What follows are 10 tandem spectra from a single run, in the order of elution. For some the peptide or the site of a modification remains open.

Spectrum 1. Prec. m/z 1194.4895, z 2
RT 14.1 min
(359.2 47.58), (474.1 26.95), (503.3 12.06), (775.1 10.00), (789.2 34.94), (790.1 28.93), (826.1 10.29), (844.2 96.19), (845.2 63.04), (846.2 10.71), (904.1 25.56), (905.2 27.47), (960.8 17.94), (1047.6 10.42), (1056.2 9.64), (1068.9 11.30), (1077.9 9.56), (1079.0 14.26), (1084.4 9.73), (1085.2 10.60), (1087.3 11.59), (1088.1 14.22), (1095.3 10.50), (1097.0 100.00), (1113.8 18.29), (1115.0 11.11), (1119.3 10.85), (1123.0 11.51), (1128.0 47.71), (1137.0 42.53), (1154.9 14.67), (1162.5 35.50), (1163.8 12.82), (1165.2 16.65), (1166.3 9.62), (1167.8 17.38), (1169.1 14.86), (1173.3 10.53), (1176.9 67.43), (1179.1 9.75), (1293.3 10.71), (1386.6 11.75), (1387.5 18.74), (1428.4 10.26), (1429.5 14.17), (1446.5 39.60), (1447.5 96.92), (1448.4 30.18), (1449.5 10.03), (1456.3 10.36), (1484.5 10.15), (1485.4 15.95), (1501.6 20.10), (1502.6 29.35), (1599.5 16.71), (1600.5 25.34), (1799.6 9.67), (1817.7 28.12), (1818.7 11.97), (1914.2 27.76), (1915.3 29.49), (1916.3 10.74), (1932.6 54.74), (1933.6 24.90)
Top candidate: [TMT6plex]-GSEGSQS[Phospho]PGSSVDDAEDDPSR (fairly confident, 90%) or [TMT6plex]-GSEGS[Phospho]QSPGSSVDDAEDDPSR (doubtful, 5%)
PTMs: a TMT 6/10/11-plex tag on the N-terminus and phosphorylation on S7
Elemental formula: C87[13C]4H144N26[15N]O46P
Calculated monoisotopic mass: 2386.9601 Da
Share of listed intensity explained: 31%
Precursor neutral mass: 2386.964 Da
Order taken from the database: G1-E3, G4-Q6, P8-D13, A15-E16, P19-R21
Assigned peaks, taking the likeliest candidate: 359.2 -> y3, 474.1 -> y4, 503.3 -> b3, 775.1 -> b6, 789.2 -> y7, 844.2 -> b7-H3PO4, 845.2 -> b7-H3PO4 isotope, 904.1 -> y8, 1085.2 -> b10-H3PO4, 1165.2 -> b10-H2O, 1166.3 -> b10-H2O isotope, 1386.6 -> b13-H3PO4, 1428.4 -> y14-H2O, 1429.5 -> y14-NH3, 1446.5 -> y14, 1484.5 -> b13, 1501.6 -> b14-H3PO4, 1599.5 -> b14, 1799.6 -> b16

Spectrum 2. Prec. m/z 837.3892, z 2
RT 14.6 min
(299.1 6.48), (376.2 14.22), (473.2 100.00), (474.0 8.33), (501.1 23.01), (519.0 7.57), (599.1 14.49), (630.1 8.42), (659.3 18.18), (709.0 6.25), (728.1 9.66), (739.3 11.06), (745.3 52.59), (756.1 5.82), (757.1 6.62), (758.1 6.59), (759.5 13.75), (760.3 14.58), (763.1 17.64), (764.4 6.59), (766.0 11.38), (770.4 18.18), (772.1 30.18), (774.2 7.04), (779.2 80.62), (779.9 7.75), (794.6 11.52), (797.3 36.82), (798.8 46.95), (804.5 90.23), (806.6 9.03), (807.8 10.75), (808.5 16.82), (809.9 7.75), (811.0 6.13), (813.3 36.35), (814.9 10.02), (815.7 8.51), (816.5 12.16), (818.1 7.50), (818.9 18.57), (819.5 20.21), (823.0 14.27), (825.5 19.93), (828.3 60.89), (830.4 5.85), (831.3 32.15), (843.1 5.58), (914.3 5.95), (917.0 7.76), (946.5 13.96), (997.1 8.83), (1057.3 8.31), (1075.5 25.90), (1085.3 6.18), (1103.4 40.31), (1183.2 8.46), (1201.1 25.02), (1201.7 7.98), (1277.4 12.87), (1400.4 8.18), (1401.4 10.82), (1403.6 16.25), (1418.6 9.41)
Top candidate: [TMT6plex]-S[Phospho]SDEDATGEPK[TMT6plex] (fairly confident, 90%) or [TMT6plex]-SS[Phospho]DEDATGEPK[TMT6plex] (doubtful, 5%)
PTMs: a TMT 6/10/11-plex tag on the N-terminus, phosphorylation on S1 and a TMT 6/10/11-plex tag on K11
Elemental formula: C60[13C]8H111N14[15N]2O30P
Calculated monoisotopic mass: 1672.7599 Da
Share of listed intensity explained: 38%
Precursor neutral mass: 1672.764 Da
Order taken from the database: S2-D3, G8-E9
Assigned peaks, taking the likeliest candidate: 376.2 -> y1, 473.2 -> y2, 501.1 -> b3-H3PO4, 599.1 -> b3, 630.1 -> b4-H3PO4 or y10-H2O++, 659.3 -> y4, 728.1 -> b4, 745.3 -> b5-H3PO4, 760.3 -> y5, 828.3 -> precursor-H2O++, 831.3 -> y6, 843.1 -> b5, 914.3 -> b6, 946.5 -> y7, 1057.3 -> y8-H2O, 1075.5 -> y8, 1103.4 -> b9-H3PO4, 1277.4 -> y10

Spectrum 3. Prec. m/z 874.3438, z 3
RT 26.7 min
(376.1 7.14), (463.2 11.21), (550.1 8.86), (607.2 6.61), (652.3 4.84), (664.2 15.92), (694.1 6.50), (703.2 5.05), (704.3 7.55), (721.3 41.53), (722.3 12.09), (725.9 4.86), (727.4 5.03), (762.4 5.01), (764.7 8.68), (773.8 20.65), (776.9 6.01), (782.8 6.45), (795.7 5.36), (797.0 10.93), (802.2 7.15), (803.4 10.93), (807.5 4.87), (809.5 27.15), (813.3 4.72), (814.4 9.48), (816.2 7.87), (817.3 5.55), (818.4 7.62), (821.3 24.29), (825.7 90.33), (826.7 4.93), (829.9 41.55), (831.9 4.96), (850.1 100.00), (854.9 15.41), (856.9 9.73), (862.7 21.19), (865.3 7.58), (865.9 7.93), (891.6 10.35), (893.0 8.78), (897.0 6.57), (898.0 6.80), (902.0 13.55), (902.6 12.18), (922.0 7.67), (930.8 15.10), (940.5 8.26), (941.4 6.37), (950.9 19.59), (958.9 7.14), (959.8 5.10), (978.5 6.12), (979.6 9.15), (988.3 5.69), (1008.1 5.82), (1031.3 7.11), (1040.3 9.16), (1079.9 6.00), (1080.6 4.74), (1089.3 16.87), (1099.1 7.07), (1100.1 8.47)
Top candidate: [Acetyl]-MHGHGGYDSDFS[Phospho]DDEQGGGSSK[TMT6plex] (tentative, 50%) or [Acetyl]-MHGHGGYDS[Phospho]DFSDDEQGGGSSK[TMT6plex] (tentative, 45%) or [Acetyl]-MHGHGGY[Phospho]DSDFSDDEQGGGSSK[TMT6plex] (doubtful, 5%)
Precursor neutral mass: 2620.010 Da
Assigned peaks, taking the likeliest candidate: 376.1 -> y1, 463.2 -> y2, 550.1 -> y3, 607.2 -> y4, 664.2 -> y5, 704.3 -> y6-NH3, 721.3 -> y6, 722.3 -> y6 isotope, 764.7 -> b13++, 862.7 -> y14++, 902.0 -> b16-H3PO4++, 950.9 -> b16++, 958.9 -> b18-H3PO4++, 978.5 -> y8, 979.6 -> b17++, 1079.9 -> b20++, 1099.1 -> b10

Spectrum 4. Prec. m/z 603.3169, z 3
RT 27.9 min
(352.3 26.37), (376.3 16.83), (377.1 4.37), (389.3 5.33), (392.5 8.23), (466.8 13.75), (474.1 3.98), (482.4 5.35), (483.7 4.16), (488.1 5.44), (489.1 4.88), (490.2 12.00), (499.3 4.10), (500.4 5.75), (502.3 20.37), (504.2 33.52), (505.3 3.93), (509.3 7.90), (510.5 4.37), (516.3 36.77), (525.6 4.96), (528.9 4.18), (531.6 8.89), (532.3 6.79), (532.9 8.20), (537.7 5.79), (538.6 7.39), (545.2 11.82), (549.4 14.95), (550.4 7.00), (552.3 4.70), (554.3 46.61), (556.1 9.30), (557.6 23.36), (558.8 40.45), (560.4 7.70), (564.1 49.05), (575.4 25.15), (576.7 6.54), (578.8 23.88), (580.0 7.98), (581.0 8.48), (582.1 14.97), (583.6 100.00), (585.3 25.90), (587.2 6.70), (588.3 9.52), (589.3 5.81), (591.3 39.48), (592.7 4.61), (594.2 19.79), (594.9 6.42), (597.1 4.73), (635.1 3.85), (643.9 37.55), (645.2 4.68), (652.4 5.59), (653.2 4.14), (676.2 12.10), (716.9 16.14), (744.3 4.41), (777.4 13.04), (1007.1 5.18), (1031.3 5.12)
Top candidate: [TMT6plex]-HVSS[Phospho]PDVTTAQK[TMT6plex] (leaning, 65%) or [TMT6plex]-HVS[Phospho]SPDVTTAQK[TMT6plex] (doubtful, 35%)
Precursor neutral mass: 1806.929 Da
Assigned peaks, taking the likeliest candidate: 376.3 -> y1, 377.1 -> y1 isotope, 466.8 -> b6++, 504.2 -> y2, 505.3 -> y2 isotope, 516.3 -> b7++, 545.2 -> y8++, 575.4 -> y3, 643.9 -> b10-H2O++, 676.2 -> y4, 716.9 -> b11++, 777.4 -> y5, 1031.3 -> b7

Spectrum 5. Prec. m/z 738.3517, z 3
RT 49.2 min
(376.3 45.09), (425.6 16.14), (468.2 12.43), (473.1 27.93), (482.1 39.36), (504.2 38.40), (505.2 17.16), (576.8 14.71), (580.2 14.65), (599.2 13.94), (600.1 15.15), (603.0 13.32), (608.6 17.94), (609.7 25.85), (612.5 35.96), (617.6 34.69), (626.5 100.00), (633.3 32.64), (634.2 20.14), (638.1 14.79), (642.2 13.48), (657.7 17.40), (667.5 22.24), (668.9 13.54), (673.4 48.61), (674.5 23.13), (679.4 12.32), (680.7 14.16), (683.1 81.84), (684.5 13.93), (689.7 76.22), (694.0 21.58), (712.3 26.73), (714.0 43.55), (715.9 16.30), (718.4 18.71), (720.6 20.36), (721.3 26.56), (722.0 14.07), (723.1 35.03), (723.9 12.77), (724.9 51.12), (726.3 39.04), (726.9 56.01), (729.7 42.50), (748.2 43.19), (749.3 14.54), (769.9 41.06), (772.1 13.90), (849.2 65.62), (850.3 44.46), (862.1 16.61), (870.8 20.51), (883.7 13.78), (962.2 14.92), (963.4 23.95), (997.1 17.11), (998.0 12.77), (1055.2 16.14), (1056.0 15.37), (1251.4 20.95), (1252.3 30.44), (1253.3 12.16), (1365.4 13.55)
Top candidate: [TMT6plex]-S[Phospho]AGEDNDGPVLTDEQK[TMT6plex] (confident, 99%)
PTMs: a TMT 6/10/11-plex tag on the N-terminus, phosphorylation on S1 and a TMT 6/10/11-plex tag on K16
Elemental formula: C83[13C]8H148N21[15N]2O38P
Calculated monoisotopic mass: 2212.0302 Da
Share of listed intensity explained: 37%
Precursor neutral mass: 2212.033 Da
Order taken from the database: S1-A2, G3-D5, N6-D7
Assigned peaks: 376.3 -> y1, 468.2 -> b2, 504.2 -> y2, 505.2 -> y2 isotope, 576.8 -> b9++, 580.2 -> y8++, 608.6 -> y9++, 626.5 -> b10++, 633.3 -> y3, 683.1 -> b11++, 684.5 -> b12-H3PO4++, 723.1 -> y11++, 748.2 -> y4, 749.3 -> y4 isotope, 849.2 -> y5, 850.3 -> y5 isotope, 962.2 -> y6, 1055.2 -> b8, 1251.4 -> b10

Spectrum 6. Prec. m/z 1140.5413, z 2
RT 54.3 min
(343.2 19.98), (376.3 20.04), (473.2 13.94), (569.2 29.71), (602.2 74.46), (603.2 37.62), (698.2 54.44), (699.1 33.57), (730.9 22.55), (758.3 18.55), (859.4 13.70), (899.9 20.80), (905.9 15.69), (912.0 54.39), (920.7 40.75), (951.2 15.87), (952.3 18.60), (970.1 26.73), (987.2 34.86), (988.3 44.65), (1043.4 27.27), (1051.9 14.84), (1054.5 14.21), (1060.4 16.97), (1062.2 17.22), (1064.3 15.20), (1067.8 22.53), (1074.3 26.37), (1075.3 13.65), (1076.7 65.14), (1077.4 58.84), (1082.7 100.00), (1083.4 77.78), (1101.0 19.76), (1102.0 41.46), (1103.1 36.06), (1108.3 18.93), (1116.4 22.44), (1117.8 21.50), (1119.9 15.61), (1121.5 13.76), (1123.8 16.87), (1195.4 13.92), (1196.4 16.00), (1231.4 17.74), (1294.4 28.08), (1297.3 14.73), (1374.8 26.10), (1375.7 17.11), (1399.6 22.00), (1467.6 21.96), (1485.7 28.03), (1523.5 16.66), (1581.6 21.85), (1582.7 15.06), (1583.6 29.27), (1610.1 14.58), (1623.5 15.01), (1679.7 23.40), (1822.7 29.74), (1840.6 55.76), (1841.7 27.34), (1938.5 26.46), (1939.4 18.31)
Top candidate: [TMT6plex]-LPEEPSS[Phospho]EDEQQPEK[TMT6plex] (leaning, 70%) or [TMT6plex]-LPEEPS[Phospho]SEDEQQPEK[TMT6plex] (doubtful, 30%)
Precursor neutral mass: 2279.068 Da
Assigned peaks, taking the likeliest candidate: 343.2 -> b1, 376.3 -> y1, 569.2 -> b3, 602.2 -> y3, 603.2 -> y3 isotope, 698.2 -> b4, 920.7 -> y13++ or y14-H3PO4++, 951.2 -> b7-H3PO4, 987.2 -> y6, 1195.4 -> b9-H3PO4, 1231.4 -> y8, 1485.7 -> y10, 1822.7 -> y13-H2O, 1840.6 -> y13, 1841.7 -> y13 isotope

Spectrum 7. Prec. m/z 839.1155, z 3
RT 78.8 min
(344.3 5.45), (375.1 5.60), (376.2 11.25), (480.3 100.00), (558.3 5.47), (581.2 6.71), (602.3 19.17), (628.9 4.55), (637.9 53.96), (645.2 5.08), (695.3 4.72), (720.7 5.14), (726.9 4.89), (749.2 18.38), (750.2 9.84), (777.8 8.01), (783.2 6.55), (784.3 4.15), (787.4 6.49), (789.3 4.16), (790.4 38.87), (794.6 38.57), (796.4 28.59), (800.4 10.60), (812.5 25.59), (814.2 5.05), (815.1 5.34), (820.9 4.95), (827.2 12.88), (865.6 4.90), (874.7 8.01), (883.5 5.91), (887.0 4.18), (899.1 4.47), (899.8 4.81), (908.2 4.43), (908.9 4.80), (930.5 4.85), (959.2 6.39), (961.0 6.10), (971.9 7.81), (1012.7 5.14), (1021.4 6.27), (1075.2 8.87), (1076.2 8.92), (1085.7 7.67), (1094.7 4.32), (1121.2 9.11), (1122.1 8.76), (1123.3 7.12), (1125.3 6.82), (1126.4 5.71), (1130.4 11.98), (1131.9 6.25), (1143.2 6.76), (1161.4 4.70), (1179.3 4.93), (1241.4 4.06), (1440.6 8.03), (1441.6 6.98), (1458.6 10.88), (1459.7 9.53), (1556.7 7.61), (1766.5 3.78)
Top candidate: [TMT6plex]-NLTSS[Phospho]SLNDISDK[TMT6plex]PEK[TMT6plex] (leaning, 70%) or [TMT6plex]-NLTSSS[Phospho]LNDISDK[TMT6plex]PEK[TMT6plex] (doubtful, 20%) or [TMT6plex]-NLTS[Phospho]SSLNDISDK[TMT6plex]PEK[TMT6plex] (doubtful, 10%)
Precursor neutral mass: 2514.325 Da
Assigned peaks, taking the likeliest candidate: 344.3 -> b1, 376.2 -> y1, 480.3 -> y4++, 558.3 -> b3, 602.3 -> y3, 637.9 -> y7++, 645.2 -> b4, 695.3 -> y8++, 800.4 -> y10-NH3++ or y10-H2O++, 812.5 -> b5, 887.0 -> y12-H3PO4++, 908.9 -> b13-H3PO4++, 930.5 -> y13-H3PO4++, 1161.4 -> y6, 1241.4 -> b9, 1458.6 -> b12-H3PO4, 1459.7 -> b12-H3PO4 isotope, 1556.7 -> b12

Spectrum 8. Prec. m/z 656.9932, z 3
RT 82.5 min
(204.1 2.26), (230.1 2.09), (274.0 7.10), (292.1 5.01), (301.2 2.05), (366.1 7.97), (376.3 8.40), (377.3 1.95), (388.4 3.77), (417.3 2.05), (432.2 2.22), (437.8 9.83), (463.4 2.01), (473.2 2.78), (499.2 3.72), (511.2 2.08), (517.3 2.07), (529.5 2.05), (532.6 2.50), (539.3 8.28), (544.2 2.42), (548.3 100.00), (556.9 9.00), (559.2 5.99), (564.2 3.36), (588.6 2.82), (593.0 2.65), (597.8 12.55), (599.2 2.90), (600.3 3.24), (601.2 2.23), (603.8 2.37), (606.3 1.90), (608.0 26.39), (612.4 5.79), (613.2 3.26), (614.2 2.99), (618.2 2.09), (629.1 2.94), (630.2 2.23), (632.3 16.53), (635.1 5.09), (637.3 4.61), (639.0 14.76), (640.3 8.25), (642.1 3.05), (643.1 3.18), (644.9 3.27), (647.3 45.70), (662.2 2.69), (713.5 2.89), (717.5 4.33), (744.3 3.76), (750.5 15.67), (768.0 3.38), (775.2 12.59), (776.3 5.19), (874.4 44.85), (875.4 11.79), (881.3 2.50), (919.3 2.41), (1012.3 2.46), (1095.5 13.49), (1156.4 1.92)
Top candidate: [TMT6plex]-STPFIVPSS[Phospho]PTEQGGR (fairly confident, 85%) or [TMT6plex]-STPFIVPS[Phospho]SPTEQGGR (doubtful, 15%)
PTMs: a TMT 6/10/11-plex tag on the N-terminus and phosphorylation on S9
Elemental formula: C80[13C]4H135N21[15N]O30P
Calculated monoisotopic mass: 1967.9557 Da
Share of listed intensity explained: 53%
Precursor neutral mass: 1967.958 Da
Order taken from the database: S1-I5, P7-S9, T11-E12, Q13-R16
Assigned peaks, taking the likeliest candidate: 417.3 -> y4, 437.8 -> b6++, 499.2 -> y10-H3PO4++, 539.3 -> y10-H2O++, 548.3 -> y10++, 564.2 -> b9-H3PO4++, 597.8 -> y11++, 647.3 -> y6, 744.3 -> y7, 775.2 -> b5, 874.4 -> b6, 875.4 -> b6 isotope, 1095.5 -> y10

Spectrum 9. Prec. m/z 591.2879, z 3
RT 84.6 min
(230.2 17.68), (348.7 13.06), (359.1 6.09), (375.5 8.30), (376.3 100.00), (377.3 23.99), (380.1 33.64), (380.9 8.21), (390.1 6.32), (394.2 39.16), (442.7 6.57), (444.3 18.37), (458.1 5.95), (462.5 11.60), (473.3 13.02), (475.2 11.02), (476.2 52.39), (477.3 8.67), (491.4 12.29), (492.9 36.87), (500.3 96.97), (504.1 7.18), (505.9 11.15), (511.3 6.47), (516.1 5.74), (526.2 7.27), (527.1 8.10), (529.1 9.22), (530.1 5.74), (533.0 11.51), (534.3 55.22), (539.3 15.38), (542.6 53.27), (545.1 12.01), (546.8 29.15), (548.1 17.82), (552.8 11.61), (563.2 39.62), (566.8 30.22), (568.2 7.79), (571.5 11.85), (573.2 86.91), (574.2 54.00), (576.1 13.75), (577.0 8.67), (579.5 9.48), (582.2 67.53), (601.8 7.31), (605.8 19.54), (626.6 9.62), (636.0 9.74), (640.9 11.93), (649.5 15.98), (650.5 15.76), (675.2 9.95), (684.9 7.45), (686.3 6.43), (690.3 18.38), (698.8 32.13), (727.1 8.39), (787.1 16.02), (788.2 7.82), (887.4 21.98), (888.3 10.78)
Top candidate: [TMT6plex]-SSC[Carbamidomethyl]GS[Phospho]PPDLWK[TMT6plex] (leaning, 75%) or [TMT6plex]-SS[Phospho]C[Carbamidomethyl]GSPPDLWK[TMT6plex] (doubtful, 10%) or [TMT6plex]-S[Phospho]SC[Carbamidomethyl]GSPPDLWK[TMT6plex] (doubtful, 10%)
Precursor neutral mass: 1770.842 Da
Assigned peaks, taking the likeliest candidate: 376.3 -> y1, 377.3 -> y1 isotope, 394.2 -> b6-H3PO4++, 442.7 -> b7-H3PO4++, 444.3 -> y5++, 492.9 -> y6++, 500.3 -> b8-H3PO4++, 605.8 -> b9++, 636.0 -> y9-H3PO4++, 684.9 -> y9++, 698.8 -> b10++, 887.4 -> y5, 888.3 -> y5 isotope

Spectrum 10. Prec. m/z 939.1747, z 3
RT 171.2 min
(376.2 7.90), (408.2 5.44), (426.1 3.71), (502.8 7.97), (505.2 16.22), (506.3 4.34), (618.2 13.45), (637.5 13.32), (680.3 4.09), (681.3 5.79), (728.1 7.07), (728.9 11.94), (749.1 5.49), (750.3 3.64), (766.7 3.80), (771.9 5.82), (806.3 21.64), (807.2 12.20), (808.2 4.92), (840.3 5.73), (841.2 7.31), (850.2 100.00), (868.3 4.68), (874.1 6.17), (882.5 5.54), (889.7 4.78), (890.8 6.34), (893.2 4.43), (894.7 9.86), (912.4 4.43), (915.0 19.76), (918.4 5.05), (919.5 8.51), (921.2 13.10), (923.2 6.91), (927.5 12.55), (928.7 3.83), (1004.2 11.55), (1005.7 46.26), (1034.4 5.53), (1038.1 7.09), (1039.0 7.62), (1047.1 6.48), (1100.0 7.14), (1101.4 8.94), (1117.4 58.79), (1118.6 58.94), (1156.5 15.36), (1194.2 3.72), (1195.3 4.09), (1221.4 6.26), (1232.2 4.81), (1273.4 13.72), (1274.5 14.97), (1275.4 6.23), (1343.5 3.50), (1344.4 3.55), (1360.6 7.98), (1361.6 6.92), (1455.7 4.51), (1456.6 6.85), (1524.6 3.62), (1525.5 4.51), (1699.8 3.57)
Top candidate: [TMT6plex]-VSS[Phospho]PPQVLPQLSPEQLGMIEK[TMT6plex] (leaning, 80%) or [TMT6plex]-VS[Phospho]SPPQVLPQLSPEQLGMIEK[TMT6plex] (doubtful, 20%)
Precursor neutral mass: 2814.502 Da
Assigned peaks, taking the likeliest candidate: 376.2 -> y1, 505.2 -> y2, 506.3 -> y2 isotope, 618.2 -> y3, 637.5 -> y9++, 681.3 -> y10++, 806.3 -> y5, 807.2 -> y5 isotope, 850.2 -> y13++, 919.5 -> y6, 1004.2 -> b7, 1005.7 -> b16++, 1117.4 -> b8, 1156.5 -> b19++, 1273.4 -> y9, 1360.6 -> y10, 1361.6 -> y10 isotope, 1455.7 -> b11, 1456.6 -> y11-NH3, 1524.6 -> b12-H2O

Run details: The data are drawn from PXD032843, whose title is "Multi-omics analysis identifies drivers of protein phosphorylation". Sample origin: Mus musculus. Urea lysis, reduction/alkylation, Lys-C/trypsin digestion, TMT16plex (heart, kidney) or TMT11plex (liver) labelling with pooled reference channel, Fe-NTA phosphopeptide enrichment; nanoLC on Orbitrap Eclipse/Lumos, SPS-MS3, FAIMS. Experimental condition: strain: Collaborative Cross strains (mixed in multiplex); material: liver; treatment: fasted 6 hours; extract: Fe-NTA phosphopeptide enrichment; multiplexed samples: male and female mice of 58 Collaborative Cross strains plus pooled reference. Enzyme used for proteolysis: trypsin. Peptide fragmentation: CID. Fragment tolerance: 0.5 m/z.